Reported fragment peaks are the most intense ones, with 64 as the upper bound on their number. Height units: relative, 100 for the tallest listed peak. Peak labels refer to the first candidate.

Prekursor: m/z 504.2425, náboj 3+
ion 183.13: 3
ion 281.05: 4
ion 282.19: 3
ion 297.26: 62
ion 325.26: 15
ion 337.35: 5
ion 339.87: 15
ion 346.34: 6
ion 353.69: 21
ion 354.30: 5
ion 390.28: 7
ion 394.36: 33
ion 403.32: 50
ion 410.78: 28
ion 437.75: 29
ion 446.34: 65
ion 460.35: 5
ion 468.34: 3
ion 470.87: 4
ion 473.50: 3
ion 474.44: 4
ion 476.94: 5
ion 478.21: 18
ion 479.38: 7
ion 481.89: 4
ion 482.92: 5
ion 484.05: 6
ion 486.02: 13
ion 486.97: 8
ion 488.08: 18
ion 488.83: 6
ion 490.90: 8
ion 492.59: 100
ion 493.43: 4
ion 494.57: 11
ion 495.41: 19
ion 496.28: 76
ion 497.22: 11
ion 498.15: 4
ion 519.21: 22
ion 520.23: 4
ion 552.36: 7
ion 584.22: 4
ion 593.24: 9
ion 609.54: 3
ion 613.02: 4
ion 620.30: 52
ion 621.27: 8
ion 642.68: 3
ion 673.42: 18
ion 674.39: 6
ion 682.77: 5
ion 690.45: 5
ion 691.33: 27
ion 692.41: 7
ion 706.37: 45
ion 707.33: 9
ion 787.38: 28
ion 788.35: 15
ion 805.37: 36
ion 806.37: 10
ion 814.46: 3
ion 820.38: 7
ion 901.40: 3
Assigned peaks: 390.28 [y3], 519.21 [y4], 620.30 [y5], 691.33 [y6], 805.37 [y7], 403.32 [y7++], 496.28 [b5], 593.24 [b6], 297.26 [b6++], 706.37 [b7], 353.69 [b7++], 820.38 [b8], 410.78 [b8++], 446.34 [b9++], 682.77 [b13++], 673.42 [y6-H2O], 787.38 [y7-H2O], 394.36 [y7-H2O++], 901.40 [y8-NH3], 478.21 [b5-H2O], 479.38 [b5-H2O 13C], 497.22 [b5 13C], 520.23 [y4 13C], 621.27 [y5 13C], 674.39 [y6-H2O 13C], 692.41 [y6 13C], 707.33 [b7 13C], 788.35 [y7-H2O 13C], 806.37 [y7 13C]
Best hit: HAESAPINATENEK, confident, 99%
Formula: C62H99N19O25; Mass error: -0.2 ppm; Share of listed intensity explained: 67%; Observed mass: 1509.706 Da

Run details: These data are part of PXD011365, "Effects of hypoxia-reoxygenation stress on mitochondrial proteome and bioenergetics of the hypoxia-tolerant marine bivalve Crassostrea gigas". Species: Magallana gigas. Sample conditions: material: gill mitochondria; extract: phosphoprotein-enriched mitochondrial proteins. Digestion protease: trypsin. Fragmentation technique: CID. The fragment scans are low resolution (about ±0.5 m/z).